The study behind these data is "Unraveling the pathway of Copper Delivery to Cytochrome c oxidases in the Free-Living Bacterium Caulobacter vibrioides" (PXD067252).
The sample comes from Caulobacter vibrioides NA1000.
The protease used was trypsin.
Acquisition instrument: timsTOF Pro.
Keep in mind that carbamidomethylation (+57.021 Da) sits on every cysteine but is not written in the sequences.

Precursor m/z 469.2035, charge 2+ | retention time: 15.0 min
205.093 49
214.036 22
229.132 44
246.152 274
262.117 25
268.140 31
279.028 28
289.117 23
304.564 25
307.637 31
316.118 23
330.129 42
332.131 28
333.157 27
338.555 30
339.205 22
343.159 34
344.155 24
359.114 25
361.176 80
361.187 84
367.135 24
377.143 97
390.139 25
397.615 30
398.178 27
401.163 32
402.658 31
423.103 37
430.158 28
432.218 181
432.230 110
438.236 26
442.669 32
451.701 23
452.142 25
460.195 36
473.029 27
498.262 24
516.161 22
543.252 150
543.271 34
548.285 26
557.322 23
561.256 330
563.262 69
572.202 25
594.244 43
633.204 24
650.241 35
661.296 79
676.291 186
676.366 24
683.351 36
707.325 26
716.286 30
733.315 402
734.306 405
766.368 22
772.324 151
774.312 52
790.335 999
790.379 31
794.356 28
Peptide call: GGFDAEDAR 80%; else GGFDEADAR 10%; else GFGDAEDAR 5%
Two adjacent residues could be the other way round.
Peak assignments under the best match:
y2: 246.152
y3: 361.187
y5: 561.256
y6: 676.291
b3: 262.117
b4: 377.143
y2-NH3: 229.132
y3-NH3: 344.155
y5-H2O: 543.252
y6-NH3^2: 330.129
p-H2O^2: 460.195